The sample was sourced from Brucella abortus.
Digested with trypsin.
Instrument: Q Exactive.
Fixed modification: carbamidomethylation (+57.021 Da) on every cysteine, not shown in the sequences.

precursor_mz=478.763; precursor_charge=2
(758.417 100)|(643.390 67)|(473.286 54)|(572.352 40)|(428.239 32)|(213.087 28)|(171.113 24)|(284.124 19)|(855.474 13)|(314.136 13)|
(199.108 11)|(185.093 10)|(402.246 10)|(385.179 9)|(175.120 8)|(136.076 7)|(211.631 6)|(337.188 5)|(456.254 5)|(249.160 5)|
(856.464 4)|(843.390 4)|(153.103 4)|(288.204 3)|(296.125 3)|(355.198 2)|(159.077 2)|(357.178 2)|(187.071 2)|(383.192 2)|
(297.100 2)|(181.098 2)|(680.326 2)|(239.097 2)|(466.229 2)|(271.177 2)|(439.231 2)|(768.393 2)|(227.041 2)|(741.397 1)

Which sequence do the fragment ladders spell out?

The neutral mass of the precursor (m/z 478.763, 2+) is 955.511 Da.

y ions read from the C-terminal end; the starting point is water plus a proton (19.018):
y1 175.120: +156.102 = R
y2 288.204: +113.084 = L/I
y3 402.246: +114.042 = N
y4 473.286: +71.040 = A
y5 572.352: +99.066 = V
y6 643.390: +71.038 = A
y7 758.417: +115.027 = D
y8 855.474: +97.057 = P
End of the y ladder to MH+: 101.04 = T

b series, N-terminal residue first, counted from a proton (1.007):
b2 199.108: +198.101 = a gap (could be P + T, in either order)
b3 314.136: +115.028 = D

Calculated mass 955.509 Da; matched peptide TPDAVANLR. The ladders do not distinguish L from I.

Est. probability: 0.99
Matched peaks:
ion	m/z
y7	758.417
y6	643.390
y4	473.286
y5	572.352
y8²⁺	428.239
PD internal	213.087
a2	171.113
PDA internal	284.124
y8	855.474
b3	314.136
b2	199.108
PD-CO internal	185.093
y3	402.246
y1	175.120
y4-NH3	456.254
y2	288.204
b3-H2O	296.125
DA-CO internal	159.077
DAVA internal	357.178
DA internal	187.071
PDAV internal	383.192
b2-H2O	181.098
b5-H2O	466.229
y2-NH3	271.177
y7-NH3	741.397